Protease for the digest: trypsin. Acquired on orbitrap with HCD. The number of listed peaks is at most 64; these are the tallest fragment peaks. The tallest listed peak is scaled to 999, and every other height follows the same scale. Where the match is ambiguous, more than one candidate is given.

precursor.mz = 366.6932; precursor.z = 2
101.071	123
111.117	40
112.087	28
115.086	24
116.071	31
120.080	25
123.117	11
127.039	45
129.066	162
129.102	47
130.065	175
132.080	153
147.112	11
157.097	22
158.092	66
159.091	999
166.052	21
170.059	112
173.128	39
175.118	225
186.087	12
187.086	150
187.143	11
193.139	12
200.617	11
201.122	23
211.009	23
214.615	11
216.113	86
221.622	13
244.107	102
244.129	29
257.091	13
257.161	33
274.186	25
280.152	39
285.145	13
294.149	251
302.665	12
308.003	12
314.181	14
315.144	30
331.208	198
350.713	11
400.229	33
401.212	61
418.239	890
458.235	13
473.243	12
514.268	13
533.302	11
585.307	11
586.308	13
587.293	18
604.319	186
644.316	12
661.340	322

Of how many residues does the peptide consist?
Number of residues: 7.

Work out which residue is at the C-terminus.
It is arginine (R).

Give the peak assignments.
y(1) (175.118), y(2) (274.186), y(3) (331.208), y(4) (418.239), y(5) (604.319), y(5)++ (302.665), y(6) (661.340), b(2) (129.066), b(3) (315.144), y(1)-NH3 (158.092), y(2)-NH3 (257.161), y(3)-NH3 (314.181), y(4)-H2O (400.229), y(4)-NH3 (401.212), y(4)-H2O++ (200.617), y(5)-H2O (586.308), y(5)-NH3 (587.293), y(5)-NH3++ (294.149), y(6)-NH3 (644.316), a(2) (101.071), int. GV-CO (129.102), int. GV (157.097), int. GW-CO (216.113), int. GW (244.107), int. SGV (244.129), immonium R-NH3 (112.087), immonium W (159.091)

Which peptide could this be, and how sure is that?
AGWSGVR
ID confidence: almost certain

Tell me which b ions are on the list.
b2 and b3.

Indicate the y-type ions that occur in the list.
y1, y2, y3, y4, y5 and y6.

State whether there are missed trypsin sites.
No, none.